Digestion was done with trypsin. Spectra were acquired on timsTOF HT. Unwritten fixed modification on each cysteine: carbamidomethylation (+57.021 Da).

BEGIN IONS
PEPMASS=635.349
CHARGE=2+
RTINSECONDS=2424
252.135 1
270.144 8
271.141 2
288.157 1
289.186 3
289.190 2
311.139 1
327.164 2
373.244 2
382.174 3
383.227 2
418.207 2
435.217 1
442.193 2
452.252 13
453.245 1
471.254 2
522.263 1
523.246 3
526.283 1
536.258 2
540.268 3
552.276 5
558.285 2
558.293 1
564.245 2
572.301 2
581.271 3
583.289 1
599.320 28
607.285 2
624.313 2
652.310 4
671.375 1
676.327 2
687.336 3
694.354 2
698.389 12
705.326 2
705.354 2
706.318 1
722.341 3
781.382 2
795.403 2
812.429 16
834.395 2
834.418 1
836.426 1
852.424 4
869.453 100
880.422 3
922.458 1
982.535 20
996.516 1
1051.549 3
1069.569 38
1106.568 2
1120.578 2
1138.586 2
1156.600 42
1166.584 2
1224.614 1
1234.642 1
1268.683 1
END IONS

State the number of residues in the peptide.
Length: 12 residues.

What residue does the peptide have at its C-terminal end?
That is lysine (K).

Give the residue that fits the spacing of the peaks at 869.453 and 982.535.
The gap amounts to 113.082; the matching residue is leucine or isoleucine (L/I) at residue mass 113.084.

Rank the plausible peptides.
#1 ISSIGNVFYAAK - 0.99

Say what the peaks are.
  270.144 b3-H2O
  271.141 int GNV
  288.157 b3
  289.186 y3
  311.139 int FY
  382.174 int FYA
  383.227 b4-H2O
  418.207 int GNVF
  452.252 y4
  526.283 y10-H2O++
  572.301 b6
  599.320 y5
  671.375 b7
  698.389 y6
  795.403 y7-NH3
  812.429 y7
  852.424 y8-NH3
  869.453 y8
  982.535 y9
  1051.549 y10-H2O
  1069.569 y10
  1138.586 y11-H2O
  1156.600 y11

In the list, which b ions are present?
b3, b6 and b7.

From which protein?
T9SS C-terminal target domain-containing protein (D1632_17445, A0A3M7L9E5), residues 641 to 652 (shared; other genes: 1).

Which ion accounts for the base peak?
That peak, m/z 869.453, is y8: the last 8 residues (GNVFYAAK), charge 1+.